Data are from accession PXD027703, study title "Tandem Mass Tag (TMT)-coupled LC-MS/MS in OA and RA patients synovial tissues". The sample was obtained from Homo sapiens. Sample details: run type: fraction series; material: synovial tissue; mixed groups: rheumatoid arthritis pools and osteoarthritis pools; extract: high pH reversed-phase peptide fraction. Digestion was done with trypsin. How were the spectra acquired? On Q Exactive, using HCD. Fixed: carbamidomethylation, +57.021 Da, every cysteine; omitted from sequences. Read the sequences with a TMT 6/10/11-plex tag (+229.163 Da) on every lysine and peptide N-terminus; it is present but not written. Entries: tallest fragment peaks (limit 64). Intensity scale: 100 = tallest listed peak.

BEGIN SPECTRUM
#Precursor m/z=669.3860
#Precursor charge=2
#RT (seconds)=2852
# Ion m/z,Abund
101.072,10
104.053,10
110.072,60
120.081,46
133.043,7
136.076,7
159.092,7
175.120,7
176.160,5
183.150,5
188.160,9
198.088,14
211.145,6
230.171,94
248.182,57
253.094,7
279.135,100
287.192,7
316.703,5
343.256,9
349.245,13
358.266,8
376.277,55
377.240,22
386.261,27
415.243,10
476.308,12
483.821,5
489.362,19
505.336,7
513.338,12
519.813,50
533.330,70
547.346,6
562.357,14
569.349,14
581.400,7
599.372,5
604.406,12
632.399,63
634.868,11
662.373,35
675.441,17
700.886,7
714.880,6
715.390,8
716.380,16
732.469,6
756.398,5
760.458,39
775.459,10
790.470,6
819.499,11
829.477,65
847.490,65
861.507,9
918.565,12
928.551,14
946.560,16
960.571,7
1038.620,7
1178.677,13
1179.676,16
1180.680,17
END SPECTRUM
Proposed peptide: GVFVQSVLPY (0.99)
Mods: only the fixed ones; Matched intensity: 52%; Bonds covered: 8 of 9; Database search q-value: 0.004; From protein: Very-long-chain 3-oxoacyl-CoA reductase (HSD17B12, Q53GQ0); Location: 224-233; Organism: Homo sapiens; Precursor neutral mass: 1336.757 Da; Cleavage: one end was not made by the enzyme; Order not shown by the fragments: P9-Y10
Assigned peaks:
  101.072 imm Q
  120.081 imm F
  136.076 imm Y
  183.150 int LP-CO
  211.145 int LP
  230.171 whole tag
  279.135 y(2)
  287.192 b(1)
  358.266 a(2)
  386.261 b(2)
  505.336 a(3)
  533.330 b(3)
  604.406 a(4)
  632.399 b(4)
  760.458 b(5)
  819.499 a(6)
  829.477 b(6)-H2O
  847.490 b(6)
  918.565 a(7)
  928.551 b(7)-H2O
  946.560 b(7)